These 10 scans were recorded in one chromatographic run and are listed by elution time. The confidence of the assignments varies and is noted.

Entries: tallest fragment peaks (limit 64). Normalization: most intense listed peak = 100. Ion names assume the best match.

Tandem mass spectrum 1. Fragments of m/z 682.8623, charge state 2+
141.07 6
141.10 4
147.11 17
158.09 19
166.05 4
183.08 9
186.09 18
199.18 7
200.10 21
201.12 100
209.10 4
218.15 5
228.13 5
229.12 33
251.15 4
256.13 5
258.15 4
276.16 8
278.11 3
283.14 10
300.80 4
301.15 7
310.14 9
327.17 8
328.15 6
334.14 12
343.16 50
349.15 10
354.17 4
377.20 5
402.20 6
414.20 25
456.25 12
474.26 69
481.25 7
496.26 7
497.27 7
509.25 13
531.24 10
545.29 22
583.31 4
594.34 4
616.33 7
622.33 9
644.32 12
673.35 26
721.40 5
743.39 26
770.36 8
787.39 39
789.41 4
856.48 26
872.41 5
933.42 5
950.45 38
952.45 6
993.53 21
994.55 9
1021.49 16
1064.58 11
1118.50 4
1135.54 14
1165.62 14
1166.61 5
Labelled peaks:
  147.11 y_1 +K
  402.20 y_4 +D[-18.0106]GT
  531.24 y_5 +E
  644.32 y_6 +L
  743.39 y_7 +V
  856.48 y_8 +I
  993.53 y_9 +H
  497.27 y_9^2
  1064.58 y_10 +A
  1165.62 y_11 +T
  583.31 y_11^2
  200.10 b_2 +AQ
  301.15 b_3 +T
  509.25 b_5 +AH
  622.33 b_6 +I
  721.40 b_7 +V
  183.08 b_2-17
  283.14 b_3-18
  354.17 b_4-18
  481.25 a_5
  594.34 a_6
Candidates, best first:
  AQTAHIVLED[-18.0106]GTK - tentative
  AQTAHIVLEDGT[-18.0106]K - doubtful

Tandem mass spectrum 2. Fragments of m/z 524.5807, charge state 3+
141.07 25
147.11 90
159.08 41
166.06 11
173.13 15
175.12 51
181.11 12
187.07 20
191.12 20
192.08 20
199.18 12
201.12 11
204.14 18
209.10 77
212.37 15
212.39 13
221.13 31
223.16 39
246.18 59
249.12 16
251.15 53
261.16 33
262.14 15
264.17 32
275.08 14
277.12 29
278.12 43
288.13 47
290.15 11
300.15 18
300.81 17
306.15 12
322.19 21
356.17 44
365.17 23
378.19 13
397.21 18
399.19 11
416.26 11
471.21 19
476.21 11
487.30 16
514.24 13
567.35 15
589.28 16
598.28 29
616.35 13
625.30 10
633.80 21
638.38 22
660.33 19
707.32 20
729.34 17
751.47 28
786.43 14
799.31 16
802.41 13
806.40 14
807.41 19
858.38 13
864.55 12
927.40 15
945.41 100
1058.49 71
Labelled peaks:
  147.11 y_1 +K
  262.14 y_2 +D
  729.34 y_5 +LH[+57.0215]C[+57.0215]
  365.17 y_5^2
  858.38 y_6 +E
  945.41 y_7 +S
  1058.49 y_8 +L
  598.28 y_9^2 +H
  633.80 y_10^2 +A
  707.32 y_11^2 +F
  159.08 b_2 +GT
  306.15 b_3 +F
  514.24 b_5 +AH
  927.40 y_7-18
  589.28 y_9-18^2
  141.07 b_2-18
  288.13 b_3-18
  322.19 internal-AHL
  356.17 internal-FAH
Candidates, best first:
  GTFAHLSELH[+57.0215]C[+57.0215]DK - leaning

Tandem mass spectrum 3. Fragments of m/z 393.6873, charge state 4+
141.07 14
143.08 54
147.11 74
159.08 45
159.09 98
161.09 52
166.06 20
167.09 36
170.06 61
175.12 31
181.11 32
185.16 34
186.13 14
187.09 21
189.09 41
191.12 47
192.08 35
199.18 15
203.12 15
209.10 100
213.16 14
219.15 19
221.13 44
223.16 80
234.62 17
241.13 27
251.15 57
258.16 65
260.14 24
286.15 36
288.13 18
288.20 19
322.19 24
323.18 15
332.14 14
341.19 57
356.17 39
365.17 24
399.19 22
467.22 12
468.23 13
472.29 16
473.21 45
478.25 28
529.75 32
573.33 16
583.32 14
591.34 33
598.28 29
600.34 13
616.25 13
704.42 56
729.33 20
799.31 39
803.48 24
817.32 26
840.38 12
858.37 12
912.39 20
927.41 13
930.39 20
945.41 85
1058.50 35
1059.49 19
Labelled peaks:
  147.11 y_1 +K
  616.25 y_4 +H[+57.0215]C[+57.0215]D
  729.33 y_5 +L
  365.17 y_5^2
  858.37 y_6 +E
  945.41 y_7 +S
  473.21 y_7^2
  1058.50 y_8 +L
  529.75 y_8^2
  598.28 y_9^2 +H
  399.19 y_9^3
  159.08 b_2 +GT
  356.17 y_5-18^2
  927.41 y_7-18
  141.07 b_2-18
  288.13 b_3-18
  322.19 internal-AHL
Candidates, best first:
  GTFAHLSELH[+57.0215]C[+57.0215]DK - leaning

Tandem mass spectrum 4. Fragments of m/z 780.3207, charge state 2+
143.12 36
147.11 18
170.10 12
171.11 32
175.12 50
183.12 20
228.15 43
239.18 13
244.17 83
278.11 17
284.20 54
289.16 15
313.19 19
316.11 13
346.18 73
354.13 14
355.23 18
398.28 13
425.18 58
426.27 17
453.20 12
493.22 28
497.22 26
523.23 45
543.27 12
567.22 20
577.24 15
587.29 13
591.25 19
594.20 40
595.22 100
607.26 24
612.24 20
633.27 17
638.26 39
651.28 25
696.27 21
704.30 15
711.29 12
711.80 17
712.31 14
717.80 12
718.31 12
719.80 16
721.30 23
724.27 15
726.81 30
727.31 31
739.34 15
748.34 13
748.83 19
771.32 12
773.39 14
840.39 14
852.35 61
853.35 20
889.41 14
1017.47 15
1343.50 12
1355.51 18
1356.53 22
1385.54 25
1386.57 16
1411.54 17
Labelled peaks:
  175.12 y_1 +R
  289.16 y_2 +N
  346.18 y_3 +G
  493.22 y_4 +M[+15.9949]
  651.28 y_6 +GT
  171.11 b_2 +GI
  284.20 b_3 +L
  355.23 b_4 +A
  426.27 b_5 +A
  594.20 b_6 +D[+52.9115]
  1385.54 b_14
  577.24 y_5-17
  587.29 y_6-64
  633.27 y_6-18
  773.39 y_8-64
  143.12 a_2
  398.28 a_5
  771.32 precursor-18^2
Candidates, best first:
  GILAADESVGTM[+15.9949]GNR plus an iron(III) ion in place of three protons (+52.911 Da), site not determined - fairly confident

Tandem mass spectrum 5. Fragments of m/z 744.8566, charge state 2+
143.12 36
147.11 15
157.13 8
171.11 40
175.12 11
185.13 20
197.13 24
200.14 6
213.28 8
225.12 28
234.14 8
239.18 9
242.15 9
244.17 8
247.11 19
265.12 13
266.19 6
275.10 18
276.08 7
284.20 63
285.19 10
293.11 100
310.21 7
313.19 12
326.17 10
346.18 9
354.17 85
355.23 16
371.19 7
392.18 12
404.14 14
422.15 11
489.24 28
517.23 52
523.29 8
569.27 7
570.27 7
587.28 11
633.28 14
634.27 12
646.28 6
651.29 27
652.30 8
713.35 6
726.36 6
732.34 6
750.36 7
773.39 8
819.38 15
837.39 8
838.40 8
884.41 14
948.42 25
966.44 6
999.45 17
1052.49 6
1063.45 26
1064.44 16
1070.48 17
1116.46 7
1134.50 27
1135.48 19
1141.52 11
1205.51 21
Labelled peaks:
  175.12 y_1 +R
  346.18 y_3 +GN
  651.29 y_6 +GTM[+15.9949]
  750.36 y_7 +V
  837.39 y_8 +S
  966.44 y_9 +E
  1063.45 y_10 +D[-18.0106]
  1134.50 y_11 +A
  1205.51 y_12 +A
  171.11 b_2 +GI
  284.20 b_3 +L
  355.23 b_4 +A
  523.29 b_6 +AD[-18.0106]
  633.28 y_6-18
  634.27 y_6-17
  732.34 y_7-18
  773.39 y_8-64
  819.38 y_8-18
  948.42 y_9-18
  999.45 y_10-64
  1070.48 y_11-64
  1116.46 y_11-18
  1141.52 y_12-64
  266.19 b_3-18
  143.12 a_2
  838.40 y_8+i
Candidates, best first:
  GILAAD[-18.0106]ESVGTM[+15.9949]GNR - leaning
  GILAADES[-18.0106]VGTM[+15.9949]GNR - doubtful
  GILAADE[-18.0106]SVGTM[+15.9949]GNR - doubtful

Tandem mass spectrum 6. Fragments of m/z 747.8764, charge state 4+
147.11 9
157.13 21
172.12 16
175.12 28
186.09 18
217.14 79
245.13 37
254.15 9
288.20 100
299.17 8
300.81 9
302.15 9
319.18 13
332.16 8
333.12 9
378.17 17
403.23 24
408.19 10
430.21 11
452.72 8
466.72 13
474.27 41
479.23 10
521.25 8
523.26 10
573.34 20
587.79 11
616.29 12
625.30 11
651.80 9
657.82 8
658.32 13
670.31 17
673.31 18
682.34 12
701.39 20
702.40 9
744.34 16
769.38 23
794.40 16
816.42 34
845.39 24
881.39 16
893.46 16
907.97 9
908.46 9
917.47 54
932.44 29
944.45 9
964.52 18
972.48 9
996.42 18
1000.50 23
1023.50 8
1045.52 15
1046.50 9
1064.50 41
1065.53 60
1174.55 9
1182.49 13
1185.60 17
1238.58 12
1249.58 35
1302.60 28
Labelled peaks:
  147.11 y_1 +K
  408.19 y_3 +C[+57.0215]T
  479.23 y_4 +A
  616.29 y_5 +H
  673.31 y_6 +G
  744.34 y_7 +A
  845.39 y_8 +T
  944.45 y_9 +V
  1302.60 y_12 +PNM[+15.9949]
  651.80 y_12^2
  907.97 y_17^2
  972.48 y_18^2 +E
  299.17 b_3 +ALN
  670.31 b_6 +D[-18.0106]HH
  769.38 b_7 +V
  932.44 b_8 +Y
  466.72 b_8^2
  1045.52 b_9 +L
  523.26 b_9^2
  1174.55 b_10 +E
  587.79 b_10^2
  682.34 b_18^3
  657.82 b_12-18^2
  658.32 b_12-17^2
  157.13 a_2
  333.12 internal-AC[+57.0215]T
Candidates, best first:
  ALND[-18.0106]HHVYLEGTLLKPNM[+15.9949]VTAGHAC[+57.0215]TK - leaning

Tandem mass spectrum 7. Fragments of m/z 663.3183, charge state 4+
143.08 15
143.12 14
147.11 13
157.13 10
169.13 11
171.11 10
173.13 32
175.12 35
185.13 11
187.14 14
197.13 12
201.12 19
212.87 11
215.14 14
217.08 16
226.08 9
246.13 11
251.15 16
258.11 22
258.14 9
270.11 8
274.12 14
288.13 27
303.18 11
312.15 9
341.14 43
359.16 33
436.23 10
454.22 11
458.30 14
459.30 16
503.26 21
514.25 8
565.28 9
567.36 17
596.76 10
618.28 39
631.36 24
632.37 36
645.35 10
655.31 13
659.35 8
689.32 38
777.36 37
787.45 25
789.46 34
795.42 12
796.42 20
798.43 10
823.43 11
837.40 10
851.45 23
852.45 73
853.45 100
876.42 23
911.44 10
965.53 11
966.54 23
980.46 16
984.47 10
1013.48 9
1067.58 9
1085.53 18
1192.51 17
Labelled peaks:
  175.12 y_1 +R
  436.23 y_3 +NF
  565.28 y_4 +E
  777.36 y_6 +DP
  876.42 y_7 +V
  1013.48 y_8 +H
  514.25 b_5
  984.47 b_9
  288.13 b_3-18
Candidates, best first:
  GTFAHLS[+27.9949]ELHC[+57.0215]DKLHVDPENFR - doubtful

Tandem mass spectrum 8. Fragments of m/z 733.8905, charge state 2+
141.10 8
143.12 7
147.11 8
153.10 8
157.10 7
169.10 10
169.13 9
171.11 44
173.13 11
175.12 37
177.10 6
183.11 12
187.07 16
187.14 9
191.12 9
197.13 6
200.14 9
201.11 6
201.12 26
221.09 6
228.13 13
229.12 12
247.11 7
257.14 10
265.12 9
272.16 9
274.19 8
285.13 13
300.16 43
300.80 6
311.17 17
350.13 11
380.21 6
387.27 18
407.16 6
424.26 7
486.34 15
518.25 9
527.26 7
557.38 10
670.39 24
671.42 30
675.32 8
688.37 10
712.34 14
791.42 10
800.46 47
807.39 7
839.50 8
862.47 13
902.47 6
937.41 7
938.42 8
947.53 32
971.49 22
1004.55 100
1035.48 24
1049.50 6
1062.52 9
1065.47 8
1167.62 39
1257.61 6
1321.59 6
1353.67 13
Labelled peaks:
  175.12 y_1 +R
  274.19 y_2 +V
  387.27 y_3 +L
  486.34 y_4 +V
  557.38 y_5 +A
  671.42 y_6 +N
  800.46 y_7 +Q[+0.9840]
  947.53 y_8 +F
  1004.55 y_9 +G
  1167.62 y_10 +Y
  1353.67 y_12 +GE
  171.11 b_2 +LG
  300.16 b_3 +E
  153.10 b_2-18
  143.12 a_2
  272.16 a_3
  187.07 internal-GE
  221.09 internal-YG
  350.13 internal-GEY
Candidates, best first:
  LGEYGFQ[+0.9840]NAVLVR - fairly confident

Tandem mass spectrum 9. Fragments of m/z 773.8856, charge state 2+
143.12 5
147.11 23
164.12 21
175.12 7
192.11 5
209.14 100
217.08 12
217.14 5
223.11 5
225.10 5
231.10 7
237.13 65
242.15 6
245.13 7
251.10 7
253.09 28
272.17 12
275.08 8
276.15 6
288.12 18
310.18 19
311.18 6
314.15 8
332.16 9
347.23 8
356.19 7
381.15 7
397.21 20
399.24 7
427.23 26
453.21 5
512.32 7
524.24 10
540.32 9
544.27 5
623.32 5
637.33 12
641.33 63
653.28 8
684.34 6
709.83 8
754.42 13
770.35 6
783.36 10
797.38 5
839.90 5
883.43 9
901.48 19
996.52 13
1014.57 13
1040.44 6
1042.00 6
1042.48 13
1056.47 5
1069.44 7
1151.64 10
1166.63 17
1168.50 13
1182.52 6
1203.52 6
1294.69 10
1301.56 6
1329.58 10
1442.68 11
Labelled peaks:
  175.12 y_1 +R
  770.35 y_6
  883.43 y_7 +L
  996.52 y_8 +L
  1166.63 y_10 +GL
  1294.69 y_11 +Q
  253.09 b_2 +N[+0.9840]H
  381.15 b_3 +Q
  225.10 a_2
Candidates, best first:
  N[+0.9840]HQGLLLMDTTFR - leaning

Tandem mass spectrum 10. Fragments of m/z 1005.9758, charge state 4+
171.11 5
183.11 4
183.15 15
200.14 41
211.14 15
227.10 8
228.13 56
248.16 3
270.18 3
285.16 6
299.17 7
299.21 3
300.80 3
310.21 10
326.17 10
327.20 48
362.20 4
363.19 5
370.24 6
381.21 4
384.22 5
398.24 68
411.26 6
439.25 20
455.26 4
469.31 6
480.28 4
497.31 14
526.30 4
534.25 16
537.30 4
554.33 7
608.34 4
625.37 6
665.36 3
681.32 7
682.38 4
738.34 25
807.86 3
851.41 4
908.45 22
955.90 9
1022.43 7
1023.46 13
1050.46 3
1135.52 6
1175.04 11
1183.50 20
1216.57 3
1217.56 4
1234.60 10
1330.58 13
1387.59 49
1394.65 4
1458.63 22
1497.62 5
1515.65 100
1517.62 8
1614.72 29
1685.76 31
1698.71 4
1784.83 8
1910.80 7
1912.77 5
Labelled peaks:
  363.19 y_3 +SEK
  1050.46 y_8
  1698.71 y_14
  1910.80 y_16 +PD
  955.90 y_16^2
  1175.04 y_20^2
  1022.43 b_9
  1135.52 b_10 +L
  1234.60 b_11 +V
  1784.83 y_31-18^2
  1216.57 b_11-18
  1217.56 b_11-17
Candidates, best first:
  YASIC[+57.0215]QQNGLVPIVEPEVLPDGD[-18.0106]HDLEHC[+57.0215]QYVSEK - doubtful
  YASIC[+57.0215]QQNGLVPIVEPEVLPDGDHD[-18.0106]LEHC[+57.0215]QYVSEK - doubtful
  YASIC[+57.0215]QQNGLVPIVEPEVLPD[-18.0106]GDHDLEHC[+57.0215]QYVSEK - doubtful

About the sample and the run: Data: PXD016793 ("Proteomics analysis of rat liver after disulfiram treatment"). The sample comes from Rattus norvegicus. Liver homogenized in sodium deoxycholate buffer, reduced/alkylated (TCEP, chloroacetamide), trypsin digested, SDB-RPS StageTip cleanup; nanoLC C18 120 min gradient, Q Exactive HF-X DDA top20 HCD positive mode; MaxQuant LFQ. Conditions of this sample: strain: Sprague-Dawley; material: liver; treatment: none (standard diet alone); dose: 0 mg/kg body weight; medium: standard diet; time: 12 weeks. The peptides result from digestion with trypsin. Fragmentation: HCD.